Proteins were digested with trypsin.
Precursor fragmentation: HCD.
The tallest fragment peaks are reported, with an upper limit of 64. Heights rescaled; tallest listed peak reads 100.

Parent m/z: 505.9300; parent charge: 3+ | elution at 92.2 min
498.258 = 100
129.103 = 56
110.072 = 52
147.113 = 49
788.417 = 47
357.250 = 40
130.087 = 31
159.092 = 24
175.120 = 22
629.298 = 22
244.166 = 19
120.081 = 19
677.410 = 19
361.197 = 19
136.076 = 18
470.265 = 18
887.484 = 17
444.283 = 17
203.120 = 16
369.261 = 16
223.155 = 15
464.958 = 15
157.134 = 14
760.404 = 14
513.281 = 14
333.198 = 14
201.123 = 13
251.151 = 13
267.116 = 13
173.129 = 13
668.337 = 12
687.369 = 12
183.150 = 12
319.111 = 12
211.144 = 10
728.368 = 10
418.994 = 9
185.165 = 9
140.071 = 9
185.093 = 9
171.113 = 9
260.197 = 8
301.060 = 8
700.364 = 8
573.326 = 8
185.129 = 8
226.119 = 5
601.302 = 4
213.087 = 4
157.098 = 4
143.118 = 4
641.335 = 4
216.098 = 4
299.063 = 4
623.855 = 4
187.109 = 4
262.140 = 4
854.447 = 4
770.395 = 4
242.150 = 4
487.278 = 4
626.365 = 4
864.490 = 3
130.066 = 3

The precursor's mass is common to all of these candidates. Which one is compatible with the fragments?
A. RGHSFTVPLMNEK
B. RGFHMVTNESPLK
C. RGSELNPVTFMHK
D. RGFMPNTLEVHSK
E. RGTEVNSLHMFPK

Option: B; peptide: RGFHMVTNESPLK.

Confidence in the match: 0.99
Fragment assignments: 498.258 -> b4 | 129.103 -> y1-18 | 110.072 -> imm H | 147.113 -> y1 | 788.417 -> y7 | 357.250 -> y3 | 130.087 -> y1-17 | 629.298 -> b5 | 120.081 -> imm F | 361.197 -> b3 | 470.265 -> a4 | 887.484 -> y8 | 444.283 -> y4 | 201.123 -> internal-VT | 173.129 -> internal-VT-28 | 687.369 -> y6 | 183.150 -> internal-PL-28 | 211.144 -> internal-PL | 728.368 -> b6 | 185.093 -> internal-SP | 260.197 -> y2 | 573.326 -> y5 | 601.302 -> a5 | 157.098 -> internal-SP-28 | 216.098 -> internal-TN